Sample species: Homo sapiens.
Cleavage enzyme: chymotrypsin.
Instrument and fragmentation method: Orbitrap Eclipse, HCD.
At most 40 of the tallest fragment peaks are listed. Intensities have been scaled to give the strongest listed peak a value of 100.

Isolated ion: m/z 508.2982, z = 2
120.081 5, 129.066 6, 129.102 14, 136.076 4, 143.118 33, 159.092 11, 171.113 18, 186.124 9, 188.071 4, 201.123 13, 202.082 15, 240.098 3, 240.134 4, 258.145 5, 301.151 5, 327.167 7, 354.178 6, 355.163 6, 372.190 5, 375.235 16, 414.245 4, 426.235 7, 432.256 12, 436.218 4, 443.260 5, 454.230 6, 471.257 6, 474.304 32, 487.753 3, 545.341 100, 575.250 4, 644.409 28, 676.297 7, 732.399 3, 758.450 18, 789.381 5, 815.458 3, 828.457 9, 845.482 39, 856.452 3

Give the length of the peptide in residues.
Its length is 10 residues.

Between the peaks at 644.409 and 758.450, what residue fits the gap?
Between the peaks lies a gap of 114.041, matching asparagine (N), for which the residue mass is 114.043.

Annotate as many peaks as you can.
y3 +SRL 375.24
y4 +V 474.30
y5 +A 545.34
y6 +V 644.41
y7 +N 758.45
y8 +S 845.48
b2 +GL 171.11
b3 +S 258.15
b4 +N 372.19
b5 +V 471.26
y8-NH3 828.46
y8-H2O 2+ 414.25
b3-H2O 240.13
b4-H2O 354.18
b4-NH3 355.16
b5-NH3 454.23
a2 143.12
a5 443.26
LS internal 201.12
SN internal 202.08
SNV internal 301.15

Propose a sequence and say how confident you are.
  GLSNVAVSRL (prob. 0.99)